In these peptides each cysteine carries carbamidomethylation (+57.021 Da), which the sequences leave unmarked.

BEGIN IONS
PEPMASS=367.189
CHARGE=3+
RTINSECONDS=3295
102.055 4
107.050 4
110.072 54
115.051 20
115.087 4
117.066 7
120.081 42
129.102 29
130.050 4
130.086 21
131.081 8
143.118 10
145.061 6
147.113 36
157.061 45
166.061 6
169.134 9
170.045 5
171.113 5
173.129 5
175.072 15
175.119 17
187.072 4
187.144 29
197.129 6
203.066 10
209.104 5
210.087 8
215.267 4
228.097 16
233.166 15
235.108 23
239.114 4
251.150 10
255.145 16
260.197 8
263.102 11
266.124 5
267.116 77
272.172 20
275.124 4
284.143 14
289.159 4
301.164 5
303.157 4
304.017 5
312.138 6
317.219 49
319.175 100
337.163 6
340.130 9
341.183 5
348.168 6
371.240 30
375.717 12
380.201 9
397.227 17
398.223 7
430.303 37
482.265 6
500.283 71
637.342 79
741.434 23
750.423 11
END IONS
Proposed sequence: SDFIHEVPR
Assignment confidence: confident
Lower-ranked matches: none
PTMs: none | Calculated mass: 1098.5458 Da | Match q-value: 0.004 | From protein: Peptidyl-prolyl cis-trans isomerase (slyD, A0AAI8MMQ7) | Neutral mass: 1098.545 Da | Cleavage: one end was not made by the enzyme
Peak labels: 175.119 = y1; 272.172 = y2; 371.240 = y3; 500.283 = y4; 637.342 = y5; 319.175 = y5^2; 750.423 = y6; 375.717 = y6^2; 203.066 = b2; 255.145 = y2-NH3; 175.072 = a2; 169.134 = int(VP-CO); 197.129 = int(VP); 235.108 = int(DF-CO); 251.150 = int(IH); 263.102 = int(DF); 102.055 = Imm-E; 110.072 = Imm-H; 120.081 = Imm-F

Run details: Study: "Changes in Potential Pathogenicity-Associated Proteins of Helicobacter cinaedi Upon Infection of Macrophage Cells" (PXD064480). Organism(s): Helicobacter cinaedi CCUG 18818 = ATCC BAA-847. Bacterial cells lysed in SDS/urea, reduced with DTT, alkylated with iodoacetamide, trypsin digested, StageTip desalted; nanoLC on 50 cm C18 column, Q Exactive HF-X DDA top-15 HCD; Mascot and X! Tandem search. Protease used: trypsin.